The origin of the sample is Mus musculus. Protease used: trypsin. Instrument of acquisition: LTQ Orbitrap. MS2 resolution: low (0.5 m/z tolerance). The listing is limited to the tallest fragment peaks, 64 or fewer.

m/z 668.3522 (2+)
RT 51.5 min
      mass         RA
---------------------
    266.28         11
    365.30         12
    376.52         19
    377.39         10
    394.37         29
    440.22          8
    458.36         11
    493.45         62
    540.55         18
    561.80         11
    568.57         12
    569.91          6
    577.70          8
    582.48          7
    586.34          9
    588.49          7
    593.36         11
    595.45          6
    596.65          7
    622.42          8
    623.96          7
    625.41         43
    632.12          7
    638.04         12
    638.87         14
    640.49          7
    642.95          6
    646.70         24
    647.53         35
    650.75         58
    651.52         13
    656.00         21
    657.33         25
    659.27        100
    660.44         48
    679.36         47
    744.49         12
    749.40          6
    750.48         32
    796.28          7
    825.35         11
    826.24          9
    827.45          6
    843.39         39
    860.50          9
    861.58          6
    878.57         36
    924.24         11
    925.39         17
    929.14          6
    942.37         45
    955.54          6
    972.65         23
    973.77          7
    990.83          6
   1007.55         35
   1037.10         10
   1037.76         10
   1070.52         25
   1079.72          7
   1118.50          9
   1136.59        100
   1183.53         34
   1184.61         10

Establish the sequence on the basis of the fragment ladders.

The neutral mass is 1334.690 Da for the 2+ precursor at m/z 668.3522.

y ladder, read from the C-terminal end, beginning with water plus a proton (19.018):
y2 266.28: +247.26 = a gap that could be C(+57.02) + S
y3 394.37: +128.09 = K/Q
y4 493.45: +99.08 = V
y5 679.36: +185.91 = W
y6 750.48: +71.12 = A
y7 878.57: +128.09 = K/Q
y8 1007.55: +128.98 = E
y9 1136.59: +129.04 = E
Interval from the last y ion to the full peptide (MH+): 199.11 = a gap that could be A + K/Q

b ladder as read from the N-terminus, with a proton (1.007) as the base:
b? 586.34: +585.33 = residues not identified by this step
b? 657.33: +70.99 = A
b? 843.39: +186.06 = W
b? 942.37: +98.98 = V
b? 1070.52: +128.15 = K/Q
b? 1183.53: +113.01 = L/I
Taking water and the last b ion from MH+ leaves 134.16 = residues not identified by this step

Putting the steps together: {199.11}EE(K/Q)AWV(K/Q)L{134.16}. This is not a full sequence. Mass does not tell L from I, so L stands for either.

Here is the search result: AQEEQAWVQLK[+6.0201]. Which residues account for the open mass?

- AQ: calculated 199.096, observed 199.11
- K[+6.0201]: calculated 134.115, observed 134.16
The whole peptide comes to 1334.693 Da, against 1334.690 measured.

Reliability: confident, 99%
Peak assignments:
mz,ion
266.28,y2
394.37,y3
493.45,y4
679.36,y5
750.48,y6
878.57,y7
1007.55,y8
1136.59,y9
586.34,b5
657.33,b6
843.39,b7
942.37,b8
1070.52,b9
1183.53,b10
860.50,y7-18
623.96,y10-18(2+)
440.22,b4-18
825.35,b7-18
925.39,b8-17
659.27,precursor-18(2+)
1184.61,b10 M+1